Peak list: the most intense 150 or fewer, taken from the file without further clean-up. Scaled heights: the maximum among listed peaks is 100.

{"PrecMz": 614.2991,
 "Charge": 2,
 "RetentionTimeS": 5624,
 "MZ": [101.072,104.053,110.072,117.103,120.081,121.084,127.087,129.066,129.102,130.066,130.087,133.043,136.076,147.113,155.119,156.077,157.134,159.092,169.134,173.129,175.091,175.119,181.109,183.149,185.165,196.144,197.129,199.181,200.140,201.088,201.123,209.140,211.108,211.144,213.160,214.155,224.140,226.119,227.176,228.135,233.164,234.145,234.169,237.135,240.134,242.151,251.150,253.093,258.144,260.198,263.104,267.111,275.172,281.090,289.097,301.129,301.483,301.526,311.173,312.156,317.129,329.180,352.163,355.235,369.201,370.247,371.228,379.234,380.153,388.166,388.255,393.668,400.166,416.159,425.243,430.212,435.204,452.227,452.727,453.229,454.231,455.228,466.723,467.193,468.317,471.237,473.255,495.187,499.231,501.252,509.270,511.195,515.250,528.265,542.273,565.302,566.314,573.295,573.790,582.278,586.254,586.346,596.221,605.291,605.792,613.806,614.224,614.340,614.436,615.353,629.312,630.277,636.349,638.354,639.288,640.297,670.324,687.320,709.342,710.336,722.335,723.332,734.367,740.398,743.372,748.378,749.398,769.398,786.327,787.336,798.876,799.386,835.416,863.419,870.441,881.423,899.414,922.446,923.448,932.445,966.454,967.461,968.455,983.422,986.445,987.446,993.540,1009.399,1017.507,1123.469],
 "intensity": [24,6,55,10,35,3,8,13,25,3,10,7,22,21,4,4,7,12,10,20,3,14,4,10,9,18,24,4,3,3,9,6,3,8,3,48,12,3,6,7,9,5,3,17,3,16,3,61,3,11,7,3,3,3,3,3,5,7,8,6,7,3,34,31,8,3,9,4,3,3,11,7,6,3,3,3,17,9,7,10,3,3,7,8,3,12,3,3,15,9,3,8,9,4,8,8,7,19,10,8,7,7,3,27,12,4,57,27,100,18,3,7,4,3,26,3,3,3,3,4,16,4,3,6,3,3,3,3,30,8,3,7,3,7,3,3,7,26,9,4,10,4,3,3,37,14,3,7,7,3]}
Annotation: 147.113: y1 +K | 275.172: y2 +Q | 435.204: y3 +C[Carbamidomethyl] | 582.278: y4 +F | 639.288: y5 +G | 786.327: y6 +M[Oxidation] | 393.668: y6(2+) | 899.414: y7 +I | 986.445: y8 +S | 242.151: b2 +QI | 329.180: b3 +S | 129.102: y1-18 | 130.087: y1-17 | 258.144: y2-17 | 722.335: y6-64 | 835.416: y7-64 | 922.446: y8-64 | 224.140: b2-18 | 311.173: b3-18 | 312.156: b3-17 | 425.243: b4-17 | 101.072: a1 | 214.155: a2 | 605.291: parent-18(2+) | 104.053: M immonium | 120.081: F immonium | 133.043: C(cam) immonium | 121.084: F immonium+i | 605.792: parent-18(2+)+i | 640.297: y5+i | 723.332: y6-64+i | 787.336: y6+i | 923.448: y8-64+i | 987.446: y8+i
Best match: QISIM[Oxidation]GFC[Carbamidomethyl]QK (confidence 0.99)
Modifications: oxidation on M5 and carbamidomethylation on C8
Error: +4.0 ppm
Cleavages seen: 8 of 9
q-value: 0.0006
Taxon: Gallus gallus
Precursor neutral mass: 1226.584 Da

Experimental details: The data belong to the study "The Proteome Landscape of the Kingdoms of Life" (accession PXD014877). Sample details: organism: Gallus gallus; fraction: high-pH fraction 7. Digestion protease: trypsin. Acquisition details: instrument Q Exactive, fragmentation HCD.